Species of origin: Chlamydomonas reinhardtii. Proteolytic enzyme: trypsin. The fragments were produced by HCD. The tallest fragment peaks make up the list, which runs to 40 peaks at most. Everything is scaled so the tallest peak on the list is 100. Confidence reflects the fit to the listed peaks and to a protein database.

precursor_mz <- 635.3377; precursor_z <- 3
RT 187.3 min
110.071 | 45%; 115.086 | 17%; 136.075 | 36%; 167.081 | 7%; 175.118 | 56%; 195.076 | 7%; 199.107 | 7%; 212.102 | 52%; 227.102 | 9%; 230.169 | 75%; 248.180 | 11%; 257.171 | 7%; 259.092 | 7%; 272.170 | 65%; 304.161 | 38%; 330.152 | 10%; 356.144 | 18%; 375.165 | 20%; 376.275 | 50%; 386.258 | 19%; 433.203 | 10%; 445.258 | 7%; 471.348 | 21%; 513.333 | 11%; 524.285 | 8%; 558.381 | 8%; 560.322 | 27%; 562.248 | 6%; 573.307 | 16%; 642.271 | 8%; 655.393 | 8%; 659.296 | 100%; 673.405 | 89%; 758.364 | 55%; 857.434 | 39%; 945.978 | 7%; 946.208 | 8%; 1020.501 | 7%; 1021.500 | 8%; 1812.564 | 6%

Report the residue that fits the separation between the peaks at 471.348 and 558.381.
The residue matching the gap of 87.033 is serine (S), residue mass 87.032.

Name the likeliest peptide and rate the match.
LK(tmt)SDPNYVVPEEER
Match confidence: 0.99

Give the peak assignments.
mz,ion
175.12,y1 +R
304.16,y2 +E
433.20,y3 +E
562.25,y4 +E
659.30,y5 +P
330.15,y5^2
758.36,y6 +V
857.43,y7 +V
1020.50,y8 +Y
471.35,b2 +LK(tmt)
558.38,b3 +S
673.41,b4 +D
524.29,b7^2 +PNY
642.27,y5-NH3
655.39,b4-H2O
199.11,PE-CO internal
212.10,PN internal
227.10,PE internal
259.09,EE internal
356.14,PEE internal
375.17,PNY internal
560.32,K(tmt)SD internal
136.08,Y immonium
230.17,tag ion
1021.50,y8 isotope

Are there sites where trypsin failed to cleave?
1 in total, after K2.

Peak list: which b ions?
b2, b3, b4 and b7.

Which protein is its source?
Cilia- and flagella-associated protein 44 (CFAP44, A8J1V4), residues 1074 to 1087 (not unique: other genes encoding it, 1).